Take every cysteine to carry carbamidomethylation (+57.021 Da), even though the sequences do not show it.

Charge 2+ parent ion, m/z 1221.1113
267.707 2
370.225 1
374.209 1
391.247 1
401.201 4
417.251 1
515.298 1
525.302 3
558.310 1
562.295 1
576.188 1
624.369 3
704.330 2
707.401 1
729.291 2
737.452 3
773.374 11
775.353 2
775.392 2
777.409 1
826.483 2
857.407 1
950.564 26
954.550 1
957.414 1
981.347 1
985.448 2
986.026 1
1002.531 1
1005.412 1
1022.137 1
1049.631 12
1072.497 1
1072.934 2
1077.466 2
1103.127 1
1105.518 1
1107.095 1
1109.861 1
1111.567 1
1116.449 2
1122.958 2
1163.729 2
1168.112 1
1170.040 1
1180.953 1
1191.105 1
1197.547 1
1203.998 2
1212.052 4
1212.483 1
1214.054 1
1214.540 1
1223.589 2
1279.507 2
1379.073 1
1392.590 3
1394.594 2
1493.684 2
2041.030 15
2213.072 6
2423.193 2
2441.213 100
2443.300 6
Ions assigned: [(950.564, "y(9)"), (1049.631, "y(10) +V"), (2041.030, "y(18)"), (401.201, "b(4)"), (1116.449, "b(10)"), (1279.507, "b(11) +Y"), (1392.590, "b(12) +I"), (2441.213, "p")]
Top hit: TAEVPDDDLCYIVPGQPLTIPK
Assignment confidence: 60%

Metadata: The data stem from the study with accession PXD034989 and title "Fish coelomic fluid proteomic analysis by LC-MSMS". Enzyme used for proteolysis: trypsin. Note that the instrument was timsTOF Pro.